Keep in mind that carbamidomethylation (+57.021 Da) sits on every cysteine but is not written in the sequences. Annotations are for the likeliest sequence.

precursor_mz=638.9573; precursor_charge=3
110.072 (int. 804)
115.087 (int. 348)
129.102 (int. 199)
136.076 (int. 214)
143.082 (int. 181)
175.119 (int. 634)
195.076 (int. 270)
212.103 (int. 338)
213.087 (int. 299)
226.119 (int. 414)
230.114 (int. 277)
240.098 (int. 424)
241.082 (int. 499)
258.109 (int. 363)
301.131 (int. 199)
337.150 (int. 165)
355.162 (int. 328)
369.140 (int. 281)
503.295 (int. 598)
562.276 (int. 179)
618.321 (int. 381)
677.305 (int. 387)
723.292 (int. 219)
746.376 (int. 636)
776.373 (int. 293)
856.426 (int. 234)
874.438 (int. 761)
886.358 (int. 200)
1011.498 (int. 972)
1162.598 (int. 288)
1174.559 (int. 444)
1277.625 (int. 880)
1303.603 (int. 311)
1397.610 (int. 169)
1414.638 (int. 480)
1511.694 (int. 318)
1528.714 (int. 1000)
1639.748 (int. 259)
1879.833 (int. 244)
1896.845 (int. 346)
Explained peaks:
mz,ion
110.07,immonium H
115.09,AA-CO internal
136.08,immonium Y
143.08,AA internal
175.12,y(1)
226.12,PQ internal
230.11,a(2)
240.10,b(2)-H2O
241.08,b(2)-NH3
258.11,b(2)
301.13,YH internal
337.15,EPQ-H2O internal
355.16,EPQ internal
369.14,b(3)-H2O
503.30,y(5)
618.32,y(6)
723.29,b(6)-H2O
746.38,y(7)
856.43,y(8)-H2O
874.44,y(8)
886.36,b(7)-H2O
1011.50,y(9)
1174.56,y(10)
1303.60,y(11)
1414.64,y(12)-NH3
1511.69,y(13)-NH3
1528.71,y(13)
1639.75,y(14)-H2O
First choice: QEEPQEYHQQDSAAVR
Certainty: high, 99%
Chemical formula: C79H119N25O31
Calculated mass: 1913.8504 Da
Precursor error: -0.2 ppm
Cleavages seen: 10 of 15
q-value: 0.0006
Protein match: HMG domain-containing protein 4 isoform X1 (LOC118280433, A0A9R0DJL9)
Protein positions: 50-65
Organism: Spodoptera frugiperda

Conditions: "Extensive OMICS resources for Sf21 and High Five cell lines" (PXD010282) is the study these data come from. Organisms in this study: Spodoptera frugiperda and Trichoplusia ni. The peptides come from proteins digested with trypsin. Multiply charged fragments may be listed at their singly charged m/z, since the data were charge-deconvoluted.